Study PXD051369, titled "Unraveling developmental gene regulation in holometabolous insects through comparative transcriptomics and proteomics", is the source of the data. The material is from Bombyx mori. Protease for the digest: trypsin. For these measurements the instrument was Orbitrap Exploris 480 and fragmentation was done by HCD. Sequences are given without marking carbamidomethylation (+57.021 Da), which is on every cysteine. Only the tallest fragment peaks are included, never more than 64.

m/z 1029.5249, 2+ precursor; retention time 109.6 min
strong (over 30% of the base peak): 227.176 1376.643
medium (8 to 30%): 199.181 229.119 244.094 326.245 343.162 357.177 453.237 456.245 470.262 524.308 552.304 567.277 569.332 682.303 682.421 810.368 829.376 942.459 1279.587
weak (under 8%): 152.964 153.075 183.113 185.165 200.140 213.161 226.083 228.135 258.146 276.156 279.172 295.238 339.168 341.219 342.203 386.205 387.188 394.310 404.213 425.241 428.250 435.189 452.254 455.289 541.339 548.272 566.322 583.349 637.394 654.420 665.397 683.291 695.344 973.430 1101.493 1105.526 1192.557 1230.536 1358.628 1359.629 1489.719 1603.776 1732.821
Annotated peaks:
y2 276.156
y3 404.213
y4 567.277
y5 682.303
y6 829.376
y7 942.459
y8 1105.526
y9 1192.557
y10 1279.587
y11 1376.643
y12 1489.719
y13 1603.776
y14 1732.821
b2 227.176
b3 326.245
b4 455.289
b5 569.332
b6 682.421
y2-H2O 258.146
y3-H2O 386.205
y3-NH3 387.188
y11-H2O 1358.628
y11-NH3 1359.629
b5-NH3 552.304
b6-NH3 665.397
a2 199.181
a5 541.339
a6 654.420
internal LV-CO 185.165
internal NL-CO 200.140
internal LV 213.161
internal EN-H2O 226.083
internal NL 228.135
internal VE 229.119
internal EN 244.094
internal ENL-H2O 339.168
internal LVE 342.203
internal VEN 343.162
internal ENL 357.177
internal PSSY 435.189
internal LVEN 456.245
internal PSSYL 548.272
internal PSSYLF 695.344
Proposed peptide: LLVENLPSSYLFDYQEK 0.99
Modified residues: none
Chemical formula: C96H144N20O30
Theoretical neutral mass: 2057.0357 Da
Precursor error: -0.2 ppm
Bonds covered: 14 of 16
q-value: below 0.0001
Observed mass: 2057.035 Da
Residues whose order the peaks leave open: E16-K17